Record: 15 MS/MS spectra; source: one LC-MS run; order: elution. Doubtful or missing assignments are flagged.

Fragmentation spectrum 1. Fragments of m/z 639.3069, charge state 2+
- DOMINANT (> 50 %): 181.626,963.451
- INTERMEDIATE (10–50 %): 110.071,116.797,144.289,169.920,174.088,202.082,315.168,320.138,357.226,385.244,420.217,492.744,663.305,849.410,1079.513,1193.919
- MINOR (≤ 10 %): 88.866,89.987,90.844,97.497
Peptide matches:
1. NSINSVDQGTSR [0.90]
Molecular formula: C49H84N18O22
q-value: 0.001
Interpreted peaks: a2+ (174.088), b2+ (202.082), b3+ (315.168), y4+ (420.217), y6+ (663.305), y8+ (849.410), y9+ (963.451)

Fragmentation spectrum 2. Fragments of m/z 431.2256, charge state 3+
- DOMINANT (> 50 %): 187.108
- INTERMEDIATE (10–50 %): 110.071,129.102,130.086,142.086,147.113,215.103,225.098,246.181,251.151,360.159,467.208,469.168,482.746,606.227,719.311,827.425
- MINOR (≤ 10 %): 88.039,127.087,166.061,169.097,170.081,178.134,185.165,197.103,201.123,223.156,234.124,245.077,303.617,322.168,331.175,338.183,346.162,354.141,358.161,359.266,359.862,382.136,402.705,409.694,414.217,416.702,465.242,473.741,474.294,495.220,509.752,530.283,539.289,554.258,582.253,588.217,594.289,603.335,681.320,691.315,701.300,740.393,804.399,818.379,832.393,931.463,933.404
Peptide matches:
1. DVLHSHEDIVK [0.99]
Molecular formula: C56H90N16O19
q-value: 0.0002
Interpreted peaks: a1+ (88.039), imm(H) (110.071), y1-H2O+ (129.102), y1-NH3+ (130.086), y1+ (147.113), a2+ (187.108), int. HS-CO (197.103), b2+ (215.103), int. LH-CO (223.156), int. HS (225.098), int. ED (245.077), y2+ (246.181), int. LH (251.151), y8+++ (322.168), int. LHS (338.183), int. SHE (354.141), int. EDI (358.161), y3+ (359.266), y9+++ (359.862), int. HED (382.136), b7++ (409.694), y7++ (414.217), b4+ (465.242), b8++ (467.208), int. SHED (469.168), y8-H2O++ (473.741), y4+ (474.294), y8++ (482.746), int. HEDI (495.220), y9-H2O++ (530.283), y9++ (539.289), y5+ (603.335), y6+ (740.393), b7+ (818.379), y7+ (827.425), b8+ (933.404)

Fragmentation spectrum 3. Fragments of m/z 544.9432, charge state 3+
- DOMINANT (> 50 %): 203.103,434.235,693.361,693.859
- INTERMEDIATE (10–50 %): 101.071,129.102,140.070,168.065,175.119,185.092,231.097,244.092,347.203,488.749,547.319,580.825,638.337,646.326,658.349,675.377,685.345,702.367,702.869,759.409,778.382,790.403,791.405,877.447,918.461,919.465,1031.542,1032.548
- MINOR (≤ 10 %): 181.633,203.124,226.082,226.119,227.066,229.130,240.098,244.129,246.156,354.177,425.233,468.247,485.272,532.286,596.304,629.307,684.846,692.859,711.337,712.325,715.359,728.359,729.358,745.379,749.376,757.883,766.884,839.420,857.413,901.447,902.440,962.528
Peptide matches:
1. TEQDKLQDQISTAR [0.99]
Molecular formula: C66H113N21O27
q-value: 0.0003
Interpreted peaks: imm(Q) (101.071), y1+ (175.119), a2+ (203.103), y2-NH3+ (229.130), b2+ (231.097), int. QD (244.092), int. DK (244.129), y2+ (246.156), y3+ (347.203), y4+ (434.235), y12+++ (468.247), int. QDKL (485.272), y5+ (547.319), y6-NH3+ (658.349), y6+ (675.377), y12-H2O++ (692.859), b6+ (715.359), y7+ (790.403), y8+ (918.461), y9+ (1031.542)

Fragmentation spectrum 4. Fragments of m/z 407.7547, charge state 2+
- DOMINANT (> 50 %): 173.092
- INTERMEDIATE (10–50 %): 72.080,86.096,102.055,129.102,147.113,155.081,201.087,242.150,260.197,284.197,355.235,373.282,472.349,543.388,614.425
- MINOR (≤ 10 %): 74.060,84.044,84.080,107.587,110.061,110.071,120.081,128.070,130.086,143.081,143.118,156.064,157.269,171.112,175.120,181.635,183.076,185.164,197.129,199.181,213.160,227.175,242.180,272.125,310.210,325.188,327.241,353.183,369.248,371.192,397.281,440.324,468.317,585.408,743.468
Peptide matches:
1. AEAAVLLK [0.99]
Molecular formula: C37H67N9O11
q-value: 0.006
Interpreted peaks: imm(V) (72.080), imm(E-H2O) (84.044), imm(K-NH3) (84.080), imm(L/I) (86.096), imm(E) (102.055), y1-H2O+ (129.102), y1-NH3+ (130.086), int. AA (143.081), int. AV-CO (143.118), y1+ (147.113), int. AV (171.112), a2+ (173.092), b2-H2O+ (183.076), int. VL-CO (185.164), int. LL-CO (199.181), b2+ (201.087), int. VL (213.160), int. LL (227.175), int. AAV (242.150), y2+ (260.197), b3+ (272.125), int. AVL (284.197), int. AAVL (355.235), int. EAAV (371.192), y3+ (373.282), int. AVLL (397.281), y4+ (472.349), y5+ (543.388), y6+ (614.425), y7+ (743.468)

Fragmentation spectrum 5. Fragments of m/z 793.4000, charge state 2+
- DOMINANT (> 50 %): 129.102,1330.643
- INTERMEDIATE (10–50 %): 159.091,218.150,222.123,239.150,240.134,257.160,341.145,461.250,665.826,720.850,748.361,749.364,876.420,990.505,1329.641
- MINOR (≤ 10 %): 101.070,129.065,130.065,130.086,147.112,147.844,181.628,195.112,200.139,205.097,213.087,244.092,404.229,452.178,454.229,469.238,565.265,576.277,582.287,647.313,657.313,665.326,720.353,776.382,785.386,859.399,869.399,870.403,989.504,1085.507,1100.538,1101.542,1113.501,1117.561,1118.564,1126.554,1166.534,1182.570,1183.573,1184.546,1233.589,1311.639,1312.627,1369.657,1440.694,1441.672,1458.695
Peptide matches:
1. KQPDQLQTADGWAK [0.99]
Molecular formula: C69H108N20O23
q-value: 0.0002
Interpreted peaks: imm(Q) (101.070), y1-H2O+ (129.102), y1-NH3+ (130.086), y1+ (147.112), imm(W) (159.091), y2-H2O+ (200.139), int. PD (213.087), y2+ (218.150), b2-H2O+ (239.150), b2-NH3+ (240.134), int. DQ (244.092), b2+ (257.160), int. QPD (341.145), y3+ (404.229), int. PDQL (454.229), y4+ (461.250), b4+ (469.238), y5+ (576.277), int. PDQLQ (582.287), y6+ (647.313), y12++ (665.326), b13++ (720.353), y7+ (748.361), y8-NH3+ (859.399), y8+ (876.420), y9+ (989.504), y10-NH3+ (1100.538), y10+ (1117.561), b11+ (1182.570), y12-H2O+ (1311.639), y12+ (1329.641)

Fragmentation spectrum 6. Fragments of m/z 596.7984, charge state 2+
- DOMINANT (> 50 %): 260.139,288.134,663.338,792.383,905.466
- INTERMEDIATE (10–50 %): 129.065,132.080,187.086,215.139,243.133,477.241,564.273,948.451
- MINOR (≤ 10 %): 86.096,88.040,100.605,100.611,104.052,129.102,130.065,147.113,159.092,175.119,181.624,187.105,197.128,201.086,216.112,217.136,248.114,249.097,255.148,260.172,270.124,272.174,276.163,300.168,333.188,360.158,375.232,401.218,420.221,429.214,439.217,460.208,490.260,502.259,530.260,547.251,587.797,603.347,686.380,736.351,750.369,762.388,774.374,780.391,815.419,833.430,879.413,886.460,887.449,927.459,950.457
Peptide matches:
1. TWIEVSGSSAR [0.99]
Molecular formula: C51H81N15O18
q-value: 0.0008
Interpreted peaks: imm(L/I) (86.096), imm(W) (159.092), y1+ (175.119), int. IE-CO (215.139), int. IE (243.133), a2+ (260.139), b2-H2O+ (270.124), int. WI-CO (272.174), b2+ (288.134), int. WI (300.168), y3+ (333.188), b3+ (401.218), y4+ (420.221), int. WIE (429.214), y5+ (477.241), b4+ (530.260), y6-NH3+ (547.251), y6+ (564.273), precursor-H2O++ (587.797), y7+ (663.338), y8-H2O+ (774.374), y8+ (792.383), y9-H2O+ (887.449), y9+ (905.466)

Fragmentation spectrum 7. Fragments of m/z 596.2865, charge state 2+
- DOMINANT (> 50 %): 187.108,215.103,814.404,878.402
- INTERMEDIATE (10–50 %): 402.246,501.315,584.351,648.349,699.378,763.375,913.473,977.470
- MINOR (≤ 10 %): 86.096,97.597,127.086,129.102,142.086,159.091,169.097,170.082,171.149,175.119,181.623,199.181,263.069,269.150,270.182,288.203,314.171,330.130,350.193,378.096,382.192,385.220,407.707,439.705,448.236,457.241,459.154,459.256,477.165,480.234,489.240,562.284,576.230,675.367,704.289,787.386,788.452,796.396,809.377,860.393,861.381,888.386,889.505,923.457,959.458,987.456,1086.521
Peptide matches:
1. DVVDDM[Oxidation]VNIR [0.99]
Molecular formula: C48H82N14O19S
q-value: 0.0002
Interpreted peaks: imm(L/I) (86.096), y1+ (175.119), a2+ (187.108), b2+ (215.103), int. DM[Oxidation] (263.069), y2+ (288.203), b3+ (314.171), int. VDD (330.130), y6-CH4SO++ (350.193), int. DDM[Oxidation] (378.096), y6++ (382.192), y3-NH3+ (385.220), y3+ (402.246), y7-CH4SO++ (407.707), y7++ (439.705), y8-CH4SO++ (457.241), int. VDDM[Oxidation] (477.165), y8-H2O++ (480.234), y8++ (489.240), y4+ (501.315), y5-CH4SO+ (584.351), y5+ (648.349), y6-CH4SO+ (699.378), y6+ (763.375), y7-CH4SO+ (814.404), y7-H2O+ (860.393), y7-NH3+ (861.381), y7+ (878.402), y8-CH4SO+ (913.473), y8-H2O+ (959.458), y8+ (977.470)

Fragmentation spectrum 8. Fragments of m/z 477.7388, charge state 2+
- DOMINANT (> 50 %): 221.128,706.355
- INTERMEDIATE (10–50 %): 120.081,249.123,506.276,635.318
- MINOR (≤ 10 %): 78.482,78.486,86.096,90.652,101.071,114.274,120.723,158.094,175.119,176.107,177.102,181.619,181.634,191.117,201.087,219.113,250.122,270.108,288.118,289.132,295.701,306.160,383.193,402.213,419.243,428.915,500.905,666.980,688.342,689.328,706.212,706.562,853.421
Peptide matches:
1. TFAESIMR [0.99]
Molecular formula: C41H67N11O13S
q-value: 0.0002
Interpreted peaks: imm(L/I) (86.096), imm(F) (120.081), y1-NH3+ (158.094), y1+ (175.119), int. FA-CO (191.117), int. AE (201.087), int. FA (219.113), a2+ (221.128), b2+ (249.123), int. AES-H2O (270.108), int. AES (288.118), y2-NH3+ (289.132), y2+ (306.160), y3-NH3+ (402.213), y3+ (419.243), y4+ (506.276), y5+ (635.318), y6-H2O+ (688.342), y6-NH3+ (689.328), y6+ (706.355), y7+ (853.421)

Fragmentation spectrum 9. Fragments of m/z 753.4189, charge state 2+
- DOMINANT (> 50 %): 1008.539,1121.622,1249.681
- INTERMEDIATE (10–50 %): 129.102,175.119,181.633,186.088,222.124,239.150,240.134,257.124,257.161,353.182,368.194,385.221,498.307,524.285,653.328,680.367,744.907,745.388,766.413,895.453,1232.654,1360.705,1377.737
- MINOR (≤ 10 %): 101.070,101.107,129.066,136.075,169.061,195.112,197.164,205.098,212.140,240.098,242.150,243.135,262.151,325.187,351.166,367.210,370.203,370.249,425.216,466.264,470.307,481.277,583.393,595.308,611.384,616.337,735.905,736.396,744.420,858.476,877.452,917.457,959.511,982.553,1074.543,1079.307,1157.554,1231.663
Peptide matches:
1. KQQILELEVYSR [0.99]
Molecular formula: C67H112N18O21
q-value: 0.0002
Interpreted peaks: imm(Q) (101.070), a1+ (101.107), imm(Y) (136.075), y1+ (175.119), b2-H2O+ (239.150), b2-NH3+ (240.134), int. QI (242.150), int. LE (243.135), int. QQ (257.124), b2+ (257.161), y2+ (262.151), b3-H2O+ (367.210), b3-NH3+ (368.194), b3+ (385.221), y3+ (425.216), a4+ (470.307), b4-NH3+ (481.277), b4+ (498.307), y4+ (524.285), a5+ (583.393), b5+ (611.384), y10-H2O++ (616.337), y5+ (653.328), y11-H2O++ (680.367), precursor-H2O++ (744.420), precursor-NH3++ (744.907), y6+ (766.413), y7-H2O+ (877.452), y7+ (895.453), b8+ (982.553), y8+ (1008.539), y9+ (1121.622), y10-H2O+ (1231.663), y10-NH3+ (1232.654), y10+ (1249.681), y11-NH3+ (1360.705), y11+ (1377.737)

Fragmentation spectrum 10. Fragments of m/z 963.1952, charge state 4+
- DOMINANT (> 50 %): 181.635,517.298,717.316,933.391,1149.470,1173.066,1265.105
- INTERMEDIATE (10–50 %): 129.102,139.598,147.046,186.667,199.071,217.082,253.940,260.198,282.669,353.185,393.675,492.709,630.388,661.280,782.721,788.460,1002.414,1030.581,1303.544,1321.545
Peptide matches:
1. RDTAGSESESEATPSPAEESGSGEDKEVEISAIGAEIK [0.90]
Molecular formula: C156H253N43O70
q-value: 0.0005
From protein: Preprotein translocase subunit SECE1 (SECE1, O23342)
Interpreted peaks: y1-H2O+ (129.102), int. DT-H2O (199.071), int. DT (217.082), y2+ (260.198), int. PSPA (353.185), b8-H2O++ (393.675), y5+ (517.298), y6+ (630.388), b13++ (661.280), b7+ (717.316), y8+ (788.460), b9+ (933.391), b10-H2O+ (1002.414), y10+ (1030.581), b11+ (1149.470), y23++ (1173.066), y25++ (1265.105), b13-H2O+ (1303.544), b13+ (1321.545)

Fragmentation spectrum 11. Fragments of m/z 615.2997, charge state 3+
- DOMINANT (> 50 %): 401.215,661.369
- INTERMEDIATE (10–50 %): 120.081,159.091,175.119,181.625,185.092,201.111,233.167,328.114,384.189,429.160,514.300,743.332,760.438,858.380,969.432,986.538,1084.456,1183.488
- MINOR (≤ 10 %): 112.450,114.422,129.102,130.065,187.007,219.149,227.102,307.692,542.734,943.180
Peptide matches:
1. DPDTWKDPEVFLPER [0.99]
Molecular formula: C84H122N20O27
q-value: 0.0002
Interpreted peaks: imm(F) (120.081), imm(W) (159.091), y1+ (175.119), a2+ (185.092), y3++ (201.111), int. PE (227.102), b3+ (328.114), y3-NH3+ (384.189), y3+ (401.215), b4+ (429.160), y4+ (514.300), b9++ (542.734), y5+ (661.369), b6+ (743.332), y6+ (760.438), y8+ (986.538), b9+ (1084.456)

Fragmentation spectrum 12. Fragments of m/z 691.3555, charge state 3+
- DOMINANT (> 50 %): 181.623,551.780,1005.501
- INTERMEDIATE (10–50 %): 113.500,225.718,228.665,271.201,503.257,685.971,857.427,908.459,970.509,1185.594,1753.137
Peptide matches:
1. IKELDEELPPGFEESLAR [0.60]
Interpreted peaks: y9++ (503.257), y10++ (551.780), b7+ (857.427), y8+ (908.459), b8+ (970.509), y9+ (1005.501)

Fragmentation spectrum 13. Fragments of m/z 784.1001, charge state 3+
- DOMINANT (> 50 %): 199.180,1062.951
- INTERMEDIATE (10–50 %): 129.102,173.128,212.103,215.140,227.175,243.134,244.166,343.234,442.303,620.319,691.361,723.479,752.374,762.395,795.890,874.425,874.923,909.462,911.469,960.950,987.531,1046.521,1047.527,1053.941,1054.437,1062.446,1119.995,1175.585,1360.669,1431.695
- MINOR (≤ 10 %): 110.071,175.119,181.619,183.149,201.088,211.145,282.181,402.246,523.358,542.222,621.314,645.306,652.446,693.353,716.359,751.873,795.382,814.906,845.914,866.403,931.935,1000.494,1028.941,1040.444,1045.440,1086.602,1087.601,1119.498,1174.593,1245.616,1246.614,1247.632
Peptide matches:
1. SLKLPIAPNSNEVDTESLVVPK [0.90]
Molecular formula: C104H176N26O35
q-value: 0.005
Interpreted peaks: y1-H2O+ (129.102), a2+ (173.128), y2+ (244.166), y3+ (343.234), b4+ (442.303), b6+ (652.446), b7+ (723.479), y9+ (987.531), y10+ (1086.602), y10+ 13C (1087.601)

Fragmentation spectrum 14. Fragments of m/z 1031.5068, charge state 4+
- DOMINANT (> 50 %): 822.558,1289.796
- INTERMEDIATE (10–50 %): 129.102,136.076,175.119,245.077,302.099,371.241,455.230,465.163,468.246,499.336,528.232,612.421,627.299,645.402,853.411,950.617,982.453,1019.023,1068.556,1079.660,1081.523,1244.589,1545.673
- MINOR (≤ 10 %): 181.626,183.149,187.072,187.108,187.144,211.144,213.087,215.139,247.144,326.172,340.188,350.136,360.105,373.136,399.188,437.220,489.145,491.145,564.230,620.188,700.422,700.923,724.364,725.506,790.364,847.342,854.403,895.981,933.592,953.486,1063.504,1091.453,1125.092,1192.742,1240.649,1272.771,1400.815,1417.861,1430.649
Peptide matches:
1. KYYPTAEEVYGEDVETLVMDEDEQPLEQPIIKPVR [0.99]
Molecular formula: C184H284N42O63S
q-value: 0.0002
Interpreted peaks: imm(Y) (136.076), y1+ (175.119), int. PL-CO (183.149), int. GE (187.072), int. TL-CO (187.144), int. PL (211.144), int. TL (215.139), int. ED (245.077), int. GED (302.099), int. PLE (340.188), int. YGE (350.136), int. DED (360.105), y3+ (371.241), int. DEQ (373.136), int. PTAE (399.188), b3-H2O+ (437.220), b3+ (455.230), int. YGED (465.163), int. EQPL (468.246), int. DEDE (489.145), int. MDED (491.145), y4+ (499.336), int. PTAEE (528.232), y5+ (612.421), int. PTAEEV (627.299), y11++ (645.402), y12-H2O++ (700.422), y12-NH3++ (700.923), b6+ (724.364), y6+ (725.506), y7+ (822.558), b7+ (853.411), y15++ (895.981), y8-NH3+ (933.592), y8+ (950.617), b8+ (982.453), y17++ (1019.023), b9-H2O+ (1063.504), y18++ (1068.556), y9+ (1079.660), b9+ (1081.523), y19++ (1125.092), y10+ (1192.742), b10+ (1244.589), y11-NH3+ (1272.771), y11+ (1289.796), y12+ (1417.861), b12+ (1430.649), b13+ (1545.673)

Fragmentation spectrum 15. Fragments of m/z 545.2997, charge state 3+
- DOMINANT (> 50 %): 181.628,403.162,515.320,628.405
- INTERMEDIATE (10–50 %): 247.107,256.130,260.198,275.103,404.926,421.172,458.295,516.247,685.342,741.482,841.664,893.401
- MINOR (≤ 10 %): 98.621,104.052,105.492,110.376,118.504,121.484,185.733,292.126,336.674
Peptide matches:
1. EYQIIDMLIGPTLK [0.90]
Molecular formula: C75H124N16O22S
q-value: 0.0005
Interpreted peaks: imm(M) (104.052), int. GPT (256.130), y2+ (260.198), b2-H2O+ (275.103), b3-H2O+ (403.162), b3+ (421.172), y4+ (458.295), y5+ (515.320), b4-H2O+ (516.247), y6+ (628.405), y7+ (741.482), b7+ (893.401)

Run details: Sample from Arabidopsis thaliana. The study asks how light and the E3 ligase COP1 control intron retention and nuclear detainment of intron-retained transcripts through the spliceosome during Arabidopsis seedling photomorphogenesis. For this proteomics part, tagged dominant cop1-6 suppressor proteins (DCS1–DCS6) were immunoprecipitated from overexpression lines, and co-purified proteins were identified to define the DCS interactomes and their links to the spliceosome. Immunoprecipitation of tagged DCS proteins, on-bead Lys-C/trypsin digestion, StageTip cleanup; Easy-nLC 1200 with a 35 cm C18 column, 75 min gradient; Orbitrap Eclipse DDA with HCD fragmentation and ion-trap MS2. The digesting enzyme was trypsin. The experiment used HCD for fragmentation.